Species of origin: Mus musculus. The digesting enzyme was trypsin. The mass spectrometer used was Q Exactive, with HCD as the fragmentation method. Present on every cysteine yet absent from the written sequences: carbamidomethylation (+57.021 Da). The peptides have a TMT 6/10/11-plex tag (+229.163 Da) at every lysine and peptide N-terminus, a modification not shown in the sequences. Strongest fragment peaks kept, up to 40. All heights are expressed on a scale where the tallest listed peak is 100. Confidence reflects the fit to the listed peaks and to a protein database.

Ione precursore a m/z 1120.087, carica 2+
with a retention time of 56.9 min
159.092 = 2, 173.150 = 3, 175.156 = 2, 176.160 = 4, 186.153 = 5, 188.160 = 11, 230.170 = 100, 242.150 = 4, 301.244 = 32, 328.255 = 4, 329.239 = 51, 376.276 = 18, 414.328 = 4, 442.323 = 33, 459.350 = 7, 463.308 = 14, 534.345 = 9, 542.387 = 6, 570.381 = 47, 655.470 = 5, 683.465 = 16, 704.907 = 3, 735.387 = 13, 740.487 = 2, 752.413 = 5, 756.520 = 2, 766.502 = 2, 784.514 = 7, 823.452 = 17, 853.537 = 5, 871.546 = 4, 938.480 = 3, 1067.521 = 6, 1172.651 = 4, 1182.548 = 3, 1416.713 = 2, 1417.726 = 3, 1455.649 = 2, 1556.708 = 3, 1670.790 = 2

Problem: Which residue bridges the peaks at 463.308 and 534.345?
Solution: The step is 71.037; alanine (A) has residue mass 71.037 and matches it.

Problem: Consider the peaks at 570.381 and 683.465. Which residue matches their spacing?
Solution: Taking the difference yields 113.084, in agreement with leucine or isoleucine (L/I), residue mass 113.084.

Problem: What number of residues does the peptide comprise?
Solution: 15 residues in total.

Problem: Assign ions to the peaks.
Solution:
| m/z | ion |
|---|---|
| 376.276 | y(1) |
| 463.308 | y(2) |
| 534.345 | y(3) |
| 752.413 | y(4) |
| 823.452 | y(5) |
| 938.480 | y(6) |
| 1067.521 | y(7) |
| 1182.548 | y(8) |
| 1455.649 | y(10) |
| 1556.708 | y(11) |
| 329.239 | b(1) |
| 442.323 | b(2) |
| 570.381 | b(3) |
| 683.465 | b(4) |
| 784.514 | b(5) |
| 871.546 | b(6) |
| 1172.651 | b(8) |
| 1416.713 | b(10) |
| 735.387 | y(4)-NH3 |
| 766.502 | b(5)-H2O |
| 853.537 | b(6)-H2O |
| 301.244 | a(1) |
| 414.328 | a(2) |
| 542.387 | a(3) |
| 655.470 | a(4) |
| 756.520 | a(5) |
| 242.150 | LQ internal |
| 159.092 | W immonium |
| 230.170 | tag ion |
| 1417.726 | b(10) isotope |

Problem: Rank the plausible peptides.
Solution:
- VLQLTSWDEDAW[+31.9898]ASK (prob. 90%)

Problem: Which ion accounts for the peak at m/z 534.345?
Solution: Peak m/z 534.345 -> y(3): the last 3 residues (ASK), charge 1+.

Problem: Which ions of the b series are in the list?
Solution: b1, b2, b3, b4, b5, b6, b8 and b10.

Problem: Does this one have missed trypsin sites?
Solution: None.

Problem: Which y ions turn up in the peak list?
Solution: y1, y2, y3, y4, y5, y6, y7, y8, y10 and y11.